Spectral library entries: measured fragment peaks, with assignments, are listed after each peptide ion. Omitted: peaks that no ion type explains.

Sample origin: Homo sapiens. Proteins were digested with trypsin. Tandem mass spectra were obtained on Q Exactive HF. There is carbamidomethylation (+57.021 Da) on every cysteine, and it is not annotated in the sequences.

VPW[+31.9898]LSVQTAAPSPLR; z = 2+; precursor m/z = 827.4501
169.133,32.3 [a(2)];
175.119,82.9 [y(1)];
197.129,35.5 [b(2)];
288.200,24.4 [y(2)];
415.198,41.5 [b(3)];
429.214,43.4 [int(PW[+31.9898]L)];
569.345,44.5 [y(5)];
597.307,33.5 [b(5)-18];
640.383,36.7 [y(6)];
711.424,33.0 [y(7)];
777.908,23.5 [y(14)^2];
812.462,53.9 [y(8)];
940.521,89.4 [y(9)];
1039.592,53.5 [y(10)];
1126.626,100.0 [y(11)];
1239.730,33.0 [y(12)]
Conf.: 0.90